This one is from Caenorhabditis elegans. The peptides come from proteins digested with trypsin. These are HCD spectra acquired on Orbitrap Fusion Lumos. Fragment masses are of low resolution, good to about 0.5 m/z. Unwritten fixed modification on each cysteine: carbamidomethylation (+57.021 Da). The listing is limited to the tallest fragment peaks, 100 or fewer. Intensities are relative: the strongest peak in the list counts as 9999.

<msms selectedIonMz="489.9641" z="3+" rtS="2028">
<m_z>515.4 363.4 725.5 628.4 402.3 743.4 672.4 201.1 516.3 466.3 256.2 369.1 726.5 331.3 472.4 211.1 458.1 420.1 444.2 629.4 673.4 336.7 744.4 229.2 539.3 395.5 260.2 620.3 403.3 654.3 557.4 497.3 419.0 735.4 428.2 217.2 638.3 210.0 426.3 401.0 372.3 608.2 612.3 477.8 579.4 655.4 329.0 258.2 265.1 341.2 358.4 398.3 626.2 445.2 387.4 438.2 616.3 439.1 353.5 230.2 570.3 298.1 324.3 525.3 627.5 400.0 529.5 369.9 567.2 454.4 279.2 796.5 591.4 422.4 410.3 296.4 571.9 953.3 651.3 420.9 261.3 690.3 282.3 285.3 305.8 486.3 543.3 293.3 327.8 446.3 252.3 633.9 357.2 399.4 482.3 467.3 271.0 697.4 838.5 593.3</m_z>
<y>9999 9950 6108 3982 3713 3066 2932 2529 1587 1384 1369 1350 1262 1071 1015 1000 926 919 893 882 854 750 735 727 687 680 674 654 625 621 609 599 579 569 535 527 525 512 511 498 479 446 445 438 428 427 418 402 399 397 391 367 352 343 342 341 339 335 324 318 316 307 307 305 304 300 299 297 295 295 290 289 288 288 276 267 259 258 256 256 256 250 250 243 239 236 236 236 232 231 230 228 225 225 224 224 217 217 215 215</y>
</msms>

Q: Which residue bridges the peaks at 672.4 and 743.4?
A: The match is alanine (A): gap 71.0, residue mass 71.0.

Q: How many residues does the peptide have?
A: A total of 14 residues.

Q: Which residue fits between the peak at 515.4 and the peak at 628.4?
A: Observed 113.0, residue mass 113.1, matched to leucine or isoleucine (L/I).

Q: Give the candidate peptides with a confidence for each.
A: DIKTVDAPILAAIK
Certainty: 99%
Lower-ranked matches: none

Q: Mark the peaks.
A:
- 201.1: a2
- 211.1: b2-H2O
- 229.2: b2
- 260.2: y2
- 331.3: y3
- 357.2: b3
- 363.4: y7^2+
- 402.3: y4
- 403.3: y4 13C
- 515.4: y5
- 516.3: y5 13C
- 557.4: b5
- 628.4: y6
- 629.4: y6 13C
- 672.4: b6
- 673.4: b6 13C
- 725.5: y7
- 726.5: y7 13C
- 743.4: b7
- 744.4: b7 13C
- 796.5: y8

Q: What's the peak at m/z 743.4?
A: m/z 743.4: b7, the first 7 residues (DIKTVDA), charge 1+.

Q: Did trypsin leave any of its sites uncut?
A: Total missed: 1 (after K3).